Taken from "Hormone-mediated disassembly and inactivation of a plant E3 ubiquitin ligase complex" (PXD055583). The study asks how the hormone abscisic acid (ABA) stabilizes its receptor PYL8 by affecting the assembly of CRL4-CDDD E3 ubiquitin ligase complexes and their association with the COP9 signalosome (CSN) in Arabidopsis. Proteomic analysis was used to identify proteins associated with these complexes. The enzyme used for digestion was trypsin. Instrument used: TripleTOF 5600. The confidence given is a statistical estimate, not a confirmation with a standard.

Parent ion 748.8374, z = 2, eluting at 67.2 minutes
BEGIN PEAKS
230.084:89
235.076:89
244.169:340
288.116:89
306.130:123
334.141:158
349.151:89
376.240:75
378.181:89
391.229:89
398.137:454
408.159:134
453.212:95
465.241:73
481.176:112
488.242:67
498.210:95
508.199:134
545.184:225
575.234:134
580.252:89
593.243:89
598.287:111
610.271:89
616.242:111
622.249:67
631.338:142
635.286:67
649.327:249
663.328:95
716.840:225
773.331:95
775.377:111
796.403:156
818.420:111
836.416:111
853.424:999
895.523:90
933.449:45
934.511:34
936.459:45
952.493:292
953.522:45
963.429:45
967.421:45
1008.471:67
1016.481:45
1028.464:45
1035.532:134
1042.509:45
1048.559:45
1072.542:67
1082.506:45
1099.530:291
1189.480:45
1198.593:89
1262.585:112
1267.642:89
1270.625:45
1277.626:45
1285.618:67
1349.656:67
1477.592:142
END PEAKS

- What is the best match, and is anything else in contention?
    M[Oxidation]SYM[Oxidation]VGFGSNFPK - very strong, 99%

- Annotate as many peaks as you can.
  b2 (235.08), y2 (244.17), b3-CH4SO (334.14), internal-SNF (349.15), y3 (391.23), b3 (398.14), b4-CH4SO (481.18), y4-NH3 (488.24), b4 (545.18), y6 (649.33), precursor-CH4SO++ (716.84), y7 (796.40), y8 (853.42), y9 (952.49), y10-CH4SO (1035.53), y10-NH3 (1082.51), y10 (1099.53), y11-CH4SO (1198.59), y11 (1262.59)

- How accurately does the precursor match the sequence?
  Theory gives m/z 748.8311; the error is then +8.5 ppm.